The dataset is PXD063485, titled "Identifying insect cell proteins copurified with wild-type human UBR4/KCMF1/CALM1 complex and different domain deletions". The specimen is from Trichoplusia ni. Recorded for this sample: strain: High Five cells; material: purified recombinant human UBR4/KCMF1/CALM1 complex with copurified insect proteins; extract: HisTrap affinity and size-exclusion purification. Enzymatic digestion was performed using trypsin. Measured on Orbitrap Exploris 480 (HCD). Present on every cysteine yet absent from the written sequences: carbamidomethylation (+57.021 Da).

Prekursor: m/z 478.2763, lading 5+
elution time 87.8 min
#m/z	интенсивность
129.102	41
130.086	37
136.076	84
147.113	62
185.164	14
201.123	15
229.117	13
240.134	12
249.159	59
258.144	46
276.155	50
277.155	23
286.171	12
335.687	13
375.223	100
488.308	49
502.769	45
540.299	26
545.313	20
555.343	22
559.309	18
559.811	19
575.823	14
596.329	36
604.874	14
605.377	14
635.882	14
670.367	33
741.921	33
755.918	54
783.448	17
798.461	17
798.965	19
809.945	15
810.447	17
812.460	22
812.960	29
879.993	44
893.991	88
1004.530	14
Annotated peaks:
y1	147.113
y2	276.155
y3	375.223
y4	488.308
y11++	635.882
b2	277.155
b8	1004.530
b8++	502.769
b9++	559.309
b13++	809.945
b13+++	540.299
b15++	893.991
b15+++	596.329
y1-H2O	129.102
y1-NH3	130.086
y2-H2O	258.144
a2	249.159
internal VE-CO	201.123
internal VE	229.117
internal PFRTPA	670.367
imm(Y)	136.076
b9++ iso1	559.811
b13++ iso1	810.447
Proposed peptides: {"YLTHRIYGLPFRTPALIVEK": "good"}
Mods: none
Elemental formula: C114H179N29O27
Theoretical neutral mass: 2386.3525 Da
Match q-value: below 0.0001
Source protein: Dynein light intermediate chain (LOC113507896, A0A7E5X1S9)
Position in protein: 281-300